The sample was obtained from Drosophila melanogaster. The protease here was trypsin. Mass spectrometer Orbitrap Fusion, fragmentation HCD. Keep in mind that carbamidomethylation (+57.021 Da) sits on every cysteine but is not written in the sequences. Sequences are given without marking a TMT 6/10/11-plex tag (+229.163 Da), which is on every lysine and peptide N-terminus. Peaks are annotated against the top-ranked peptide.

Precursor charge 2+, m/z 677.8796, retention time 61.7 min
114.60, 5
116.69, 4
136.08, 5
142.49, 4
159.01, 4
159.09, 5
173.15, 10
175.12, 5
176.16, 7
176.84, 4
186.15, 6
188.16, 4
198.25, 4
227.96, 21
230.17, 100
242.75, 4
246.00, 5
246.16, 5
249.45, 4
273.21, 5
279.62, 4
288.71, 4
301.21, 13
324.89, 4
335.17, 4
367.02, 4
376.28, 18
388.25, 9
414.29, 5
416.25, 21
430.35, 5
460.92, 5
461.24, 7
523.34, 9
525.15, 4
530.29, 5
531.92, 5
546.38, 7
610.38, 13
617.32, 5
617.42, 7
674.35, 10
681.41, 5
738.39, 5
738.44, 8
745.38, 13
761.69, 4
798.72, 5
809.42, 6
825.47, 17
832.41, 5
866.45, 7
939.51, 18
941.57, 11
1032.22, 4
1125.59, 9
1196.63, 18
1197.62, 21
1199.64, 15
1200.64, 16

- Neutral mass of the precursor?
  The neutral mass is 1353.745 Da, from (m/z − 1.00728) × 2.

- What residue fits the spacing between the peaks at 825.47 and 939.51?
  The step is 114.04; asparagine (N) has residue mass 114.04 and matches it.

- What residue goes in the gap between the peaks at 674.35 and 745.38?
  Taking the difference yields 71.03, in agreement with alanine (A), residue mass 71.04.

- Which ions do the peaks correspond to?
  * 230.17 = whole tag
* 416.25 = b1
* 939.51 = y7
* 376.28 = y1
* 825.47 = y6
* 745.38 = b5
* 610.38 = y3
* 674.35 = b4
* 388.25 = a1
* 523.34 = y2
* 738.44 = y5
* 681.41 = y4
* 832.41 = b6
* 530.29 = b2
* 159.09 = Imm-W
* 617.32 = b3

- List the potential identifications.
  WNSGASFK
Estimated confidence: 99%
Alternative assignments: nothing close

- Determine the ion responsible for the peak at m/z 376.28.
  The peak at m/z 376.28 is y1: the last residue (K), charge 1+.

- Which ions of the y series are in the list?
  y1, y2, y3, y4, y5, y6 and y7.

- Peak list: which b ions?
  b1, b2, b3, b4, b5 and b6.

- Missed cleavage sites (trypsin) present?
  Zero.